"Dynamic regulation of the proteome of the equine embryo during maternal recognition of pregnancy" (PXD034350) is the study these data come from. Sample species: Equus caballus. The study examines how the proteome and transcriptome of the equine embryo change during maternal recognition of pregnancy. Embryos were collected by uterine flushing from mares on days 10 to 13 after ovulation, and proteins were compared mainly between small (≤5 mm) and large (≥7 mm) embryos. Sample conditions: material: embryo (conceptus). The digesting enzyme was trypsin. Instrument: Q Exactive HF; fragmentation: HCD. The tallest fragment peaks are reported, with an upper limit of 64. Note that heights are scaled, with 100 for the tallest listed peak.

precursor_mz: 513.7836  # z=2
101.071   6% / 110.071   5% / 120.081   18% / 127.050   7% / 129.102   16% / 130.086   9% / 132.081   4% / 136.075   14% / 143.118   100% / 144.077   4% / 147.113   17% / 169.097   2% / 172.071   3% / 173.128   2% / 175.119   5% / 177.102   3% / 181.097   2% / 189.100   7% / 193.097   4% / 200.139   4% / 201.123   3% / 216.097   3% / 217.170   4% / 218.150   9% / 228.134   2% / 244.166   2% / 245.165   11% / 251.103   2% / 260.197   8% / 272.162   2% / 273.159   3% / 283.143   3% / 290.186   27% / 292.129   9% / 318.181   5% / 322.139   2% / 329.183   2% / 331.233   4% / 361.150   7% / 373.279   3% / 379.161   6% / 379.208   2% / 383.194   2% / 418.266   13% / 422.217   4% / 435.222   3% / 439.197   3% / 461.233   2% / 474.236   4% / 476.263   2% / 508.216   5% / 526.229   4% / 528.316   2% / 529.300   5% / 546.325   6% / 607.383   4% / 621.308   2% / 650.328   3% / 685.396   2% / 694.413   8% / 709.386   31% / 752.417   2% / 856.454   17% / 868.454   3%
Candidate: (cam)-LFYQSIAK
Match confidence: fairly confident
PTMs: carbamidomethylation on the N-terminus; Elemental formula: C49H75N11O13; Intensity explained: 72%; Cleavages seen: 7 of 7
Ion assignments:
Q immonium 101.071
F immonium 120.081
y1-H2O 129.102
y1-NH3 130.086
Y immonium 136.075
a1 143.118
y1 147.113
y2-H2O 200.139
y2-NH3 201.123
QS internal 216.097
y2 218.150
SIA internal 272.162
a2 290.186
YQ internal 292.129
b2 318.181
QSI internal 329.183
y3 331.233
YQS-H2O internal 361.150
YQS internal 379.161
y4 418.266
FYQ internal 439.197
FYQS internal 526.229
y5-H2O 528.316
y5-NH3 529.300
y5 546.325
y6 709.386
y7 856.454